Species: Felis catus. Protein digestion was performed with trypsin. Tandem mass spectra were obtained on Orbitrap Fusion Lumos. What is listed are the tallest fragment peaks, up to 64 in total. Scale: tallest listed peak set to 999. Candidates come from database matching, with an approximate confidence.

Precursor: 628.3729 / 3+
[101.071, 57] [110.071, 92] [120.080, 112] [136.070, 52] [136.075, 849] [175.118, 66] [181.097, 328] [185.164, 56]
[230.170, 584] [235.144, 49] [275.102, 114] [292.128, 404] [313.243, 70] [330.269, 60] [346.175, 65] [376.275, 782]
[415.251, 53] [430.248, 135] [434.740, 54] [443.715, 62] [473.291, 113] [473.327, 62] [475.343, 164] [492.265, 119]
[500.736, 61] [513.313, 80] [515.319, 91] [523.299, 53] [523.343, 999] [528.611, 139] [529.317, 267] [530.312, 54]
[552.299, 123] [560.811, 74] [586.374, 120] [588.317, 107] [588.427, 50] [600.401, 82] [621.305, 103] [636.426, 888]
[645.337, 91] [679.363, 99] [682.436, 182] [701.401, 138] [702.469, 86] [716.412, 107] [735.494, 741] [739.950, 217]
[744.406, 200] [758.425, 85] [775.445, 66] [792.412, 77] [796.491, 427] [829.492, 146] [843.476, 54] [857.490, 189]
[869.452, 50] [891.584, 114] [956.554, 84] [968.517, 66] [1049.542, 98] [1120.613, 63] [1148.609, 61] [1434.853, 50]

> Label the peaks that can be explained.
376.275  y1
523.343  y2
636.426  y3
735.494  y4
891.584  y6
682.436  y8++
739.950  y9++
796.491  y10++
292.128  b2
1049.542  b7
1148.609  b8
275.102  b2-NH3
430.248  b5-H2O++
1120.613  a8
473.291  int DK(tmt)
530.312  int K(tmt)DG
586.374  int LDK(tmt)
588.317  int DK(tmt)D
645.337  int DK(tmt)DG
701.401  int LDK(tmt)D
101.071  immonium Q
120.080  immonium F
136.075  immonium Y
230.170  tag ion

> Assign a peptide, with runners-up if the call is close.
{"YQLDK(tmt)DGVVLFK(tmt)": "very strong"}

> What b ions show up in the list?
b2, b7 and b8.

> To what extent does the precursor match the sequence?
The calculated value is m/z 628.3729, and the resulting error is -0.1 ppm.

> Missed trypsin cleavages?
Yes, 1; the enzyme did not cut after K5.